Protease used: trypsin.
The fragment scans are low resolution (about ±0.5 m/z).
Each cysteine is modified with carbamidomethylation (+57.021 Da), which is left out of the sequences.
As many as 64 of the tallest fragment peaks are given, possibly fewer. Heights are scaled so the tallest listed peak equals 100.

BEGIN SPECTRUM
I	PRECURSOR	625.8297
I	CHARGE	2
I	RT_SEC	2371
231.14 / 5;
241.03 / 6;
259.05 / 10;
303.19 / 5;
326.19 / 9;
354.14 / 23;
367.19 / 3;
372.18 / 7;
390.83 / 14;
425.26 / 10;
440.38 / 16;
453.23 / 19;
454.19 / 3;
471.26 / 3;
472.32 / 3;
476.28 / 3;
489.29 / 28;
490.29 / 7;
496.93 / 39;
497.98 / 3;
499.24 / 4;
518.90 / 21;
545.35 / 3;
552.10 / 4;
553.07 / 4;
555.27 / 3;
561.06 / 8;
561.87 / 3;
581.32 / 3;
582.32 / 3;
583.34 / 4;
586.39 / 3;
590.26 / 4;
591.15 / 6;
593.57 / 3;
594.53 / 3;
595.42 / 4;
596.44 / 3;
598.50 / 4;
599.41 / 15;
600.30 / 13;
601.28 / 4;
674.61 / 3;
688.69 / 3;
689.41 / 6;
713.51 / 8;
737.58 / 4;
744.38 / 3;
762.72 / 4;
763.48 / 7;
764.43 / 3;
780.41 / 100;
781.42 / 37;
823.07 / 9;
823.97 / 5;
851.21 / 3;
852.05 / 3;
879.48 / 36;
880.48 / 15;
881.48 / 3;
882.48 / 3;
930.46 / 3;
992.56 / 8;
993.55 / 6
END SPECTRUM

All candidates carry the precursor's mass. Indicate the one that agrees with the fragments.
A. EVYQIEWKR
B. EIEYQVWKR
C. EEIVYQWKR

Candidate C. Ion matches (b and y): 4 for A, 7 for B and 13 for C.

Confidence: 0.99
Peak labels: 231.14 = a2 | 241.03 = b2-H2O | 259.05 = b2 | 303.19 = y2 | 354.14 = b3-H2O | 372.18 = b3 | 390.83 = y5^2+ | 440.38 = y6^2+ | 453.23 = b4-H2O | 454.19 = b4-H2O 13C | 489.29 = y3 | 490.29 = y3 13C | 496.93 = y7^2+ | 744.38 = b6-H2O | 763.48 = y5-NH3 | 764.43 = y5-NH3 13C | 780.41 = y5 | 781.42 = y5 13C | 879.48 = y6 | 880.48 = y6 13C | 930.46 = b7-H2O | 992.56 = y7 | 993.55 = y7 13C